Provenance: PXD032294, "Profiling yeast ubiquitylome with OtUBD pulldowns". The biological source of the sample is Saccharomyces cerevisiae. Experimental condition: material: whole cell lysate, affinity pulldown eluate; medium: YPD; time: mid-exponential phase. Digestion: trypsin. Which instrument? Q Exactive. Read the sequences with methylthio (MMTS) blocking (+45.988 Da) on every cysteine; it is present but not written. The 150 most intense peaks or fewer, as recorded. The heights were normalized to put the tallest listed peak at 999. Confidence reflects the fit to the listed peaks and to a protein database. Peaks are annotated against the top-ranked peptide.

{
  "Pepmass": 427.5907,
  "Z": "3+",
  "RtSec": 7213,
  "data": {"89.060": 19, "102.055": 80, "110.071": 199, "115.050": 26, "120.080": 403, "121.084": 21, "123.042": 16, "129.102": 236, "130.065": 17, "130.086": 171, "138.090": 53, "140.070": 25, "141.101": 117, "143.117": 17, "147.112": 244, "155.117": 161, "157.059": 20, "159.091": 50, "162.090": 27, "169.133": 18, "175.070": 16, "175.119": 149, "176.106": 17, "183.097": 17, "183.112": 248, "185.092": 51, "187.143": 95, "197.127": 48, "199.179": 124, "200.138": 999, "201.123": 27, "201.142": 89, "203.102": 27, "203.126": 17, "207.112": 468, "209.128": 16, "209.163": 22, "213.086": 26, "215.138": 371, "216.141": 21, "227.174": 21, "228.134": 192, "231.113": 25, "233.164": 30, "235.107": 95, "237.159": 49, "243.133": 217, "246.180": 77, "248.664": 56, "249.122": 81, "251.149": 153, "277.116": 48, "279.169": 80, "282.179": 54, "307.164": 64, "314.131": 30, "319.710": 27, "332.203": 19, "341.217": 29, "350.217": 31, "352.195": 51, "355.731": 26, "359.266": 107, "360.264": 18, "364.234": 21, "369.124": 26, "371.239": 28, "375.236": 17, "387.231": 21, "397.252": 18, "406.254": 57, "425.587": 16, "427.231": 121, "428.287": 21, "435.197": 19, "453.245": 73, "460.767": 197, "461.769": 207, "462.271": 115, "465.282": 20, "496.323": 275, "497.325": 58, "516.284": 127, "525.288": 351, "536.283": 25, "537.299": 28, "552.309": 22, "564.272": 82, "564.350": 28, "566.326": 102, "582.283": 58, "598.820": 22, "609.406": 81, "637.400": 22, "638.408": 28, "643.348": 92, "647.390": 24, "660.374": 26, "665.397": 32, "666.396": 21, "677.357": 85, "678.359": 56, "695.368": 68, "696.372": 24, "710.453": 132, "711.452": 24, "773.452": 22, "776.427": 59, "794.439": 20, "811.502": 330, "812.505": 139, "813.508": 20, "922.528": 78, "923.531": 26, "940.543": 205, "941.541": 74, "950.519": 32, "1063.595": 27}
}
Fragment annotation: 147.112 -> y1 +K | 246.180 -> y2 +V | 359.266 -> y3 +L | 496.323 -> y4 +H | 248.664 -> y4 2+ | 609.406 -> y5 +I | 710.453 -> y6 +T | 355.731 -> y6 2+ | 811.502 -> y7 +T | 406.254 -> y7 2+ | 940.543 -> y8 +E | 228.134 -> b2 +NL | 341.217 -> b3 +I | 129.102 -> y1-H2O | 130.086 -> y1-NH3 | 397.252 -> y7-H2O 2+ | 922.528 -> y8-H2O | 461.769 -> y8-H2O 2+ | 200.138 -> a2 | 350.217 -> internal-HLV | 352.195 -> internal-TIH | 364.234 -> internal-IHL | 453.245 -> internal-TTIH | 465.282 -> internal-TIHL | 102.055 -> Imm-E | 110.071 -> Imm-H | 201.142 -> a2 M+1 | 462.271 -> y8-H2O 2+ M+1 | 497.325 -> y4 M+1 | 711.452 -> y6 M+1 | 812.505 -> y7 M+1 | 813.508 -> y7 M+2 | 923.531 -> y8-H2O M+1 | 941.541 -> y8 M+1
Rank 1: NLIETTIHLVK
How sure: confident
PTMs: none; Calculated monoisotopic mass: 1279.7500 Da; Matched intensity: 44%; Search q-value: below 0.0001; Protein match: Oxidant-induced cell-cycle arrest protein 5 (OCA5, P38738); Taxon: Saccharomyces cerevisiae; Neutral mass: 1279.750 Da; Residues whose order the peaks leave open: N1-L2